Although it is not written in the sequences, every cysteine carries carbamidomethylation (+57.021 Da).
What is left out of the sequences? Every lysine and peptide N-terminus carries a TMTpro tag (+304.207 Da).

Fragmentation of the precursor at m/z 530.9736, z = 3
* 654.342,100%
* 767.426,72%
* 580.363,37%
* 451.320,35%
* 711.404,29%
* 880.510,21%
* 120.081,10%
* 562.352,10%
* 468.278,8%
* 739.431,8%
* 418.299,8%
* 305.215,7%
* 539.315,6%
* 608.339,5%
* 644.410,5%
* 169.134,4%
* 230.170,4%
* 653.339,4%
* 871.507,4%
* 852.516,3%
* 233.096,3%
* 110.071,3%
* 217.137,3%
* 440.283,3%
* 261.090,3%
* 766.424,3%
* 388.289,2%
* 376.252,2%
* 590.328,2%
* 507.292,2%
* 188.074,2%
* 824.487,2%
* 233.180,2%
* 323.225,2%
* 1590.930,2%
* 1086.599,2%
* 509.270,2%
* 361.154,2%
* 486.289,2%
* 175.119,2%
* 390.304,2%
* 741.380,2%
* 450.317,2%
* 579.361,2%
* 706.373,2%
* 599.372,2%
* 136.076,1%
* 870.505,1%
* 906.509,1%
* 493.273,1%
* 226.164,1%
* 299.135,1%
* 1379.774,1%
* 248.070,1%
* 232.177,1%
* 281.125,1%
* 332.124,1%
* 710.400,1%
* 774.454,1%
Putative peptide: YADLLMEK, probability 99%
Modifications: only the fixed ones
Matched intensity: 77%
Bonds covered: 7 of 7
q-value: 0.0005
Organism: Rattus norvegicus
Precursor neutral mass: 1589.899 Da
Residues whose order the peaks leave open: none
Fragment ions: y1 +K at 451.32, y1^2+ at 226.16, y2 +E at 580.36, y3 +M at 711.40, y4 +L at 824.49, b1 +Y at 468.28, b2 +A at 539.32, b3 +D at 654.34, b4 +L at 767.43, b5 +L at 880.51, y2-18 at 562.35, a1 at 440.28, a4 at 739.43, a5 at 852.52, int(ME-28) at 233.10, int(ME) at 261.09, immonium Y at 136.08, whole tag at 305.22

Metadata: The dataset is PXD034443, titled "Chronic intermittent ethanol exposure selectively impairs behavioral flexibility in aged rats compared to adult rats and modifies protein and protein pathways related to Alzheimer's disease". Derived from Rattus norvegicus. The sample: material: hippocampus; time: young adult (8 weeks old at start); tmt mix: ethanol gavage and water gavage rats; fraction: 5. Cleavage enzyme: trypsin. MS instrument: Q Exactive HF.